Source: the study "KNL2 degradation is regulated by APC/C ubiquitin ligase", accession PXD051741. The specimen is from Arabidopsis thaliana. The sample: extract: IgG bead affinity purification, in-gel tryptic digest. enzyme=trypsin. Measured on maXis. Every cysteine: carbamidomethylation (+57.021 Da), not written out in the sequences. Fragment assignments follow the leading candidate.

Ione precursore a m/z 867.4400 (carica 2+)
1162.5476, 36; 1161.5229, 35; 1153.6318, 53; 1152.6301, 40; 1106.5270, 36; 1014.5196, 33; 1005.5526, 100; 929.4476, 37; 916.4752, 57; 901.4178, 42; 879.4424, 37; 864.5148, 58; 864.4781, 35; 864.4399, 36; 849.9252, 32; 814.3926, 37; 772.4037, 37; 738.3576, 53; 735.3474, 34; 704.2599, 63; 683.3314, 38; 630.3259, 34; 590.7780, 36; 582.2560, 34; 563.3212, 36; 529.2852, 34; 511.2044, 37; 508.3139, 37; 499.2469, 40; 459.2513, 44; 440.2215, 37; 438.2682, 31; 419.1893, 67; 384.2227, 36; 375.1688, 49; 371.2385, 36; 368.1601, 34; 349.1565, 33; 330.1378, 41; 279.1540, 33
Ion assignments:
419.19 y5
582.26 y6
508.31 b5
1005.55 b10
1152.63 b11
330.14 y4-H2O
1153.63 b11+i
Candidate: SPLPIPTDAIFYAGTGN, 75%
Measured neutral mass: 1732.865 Da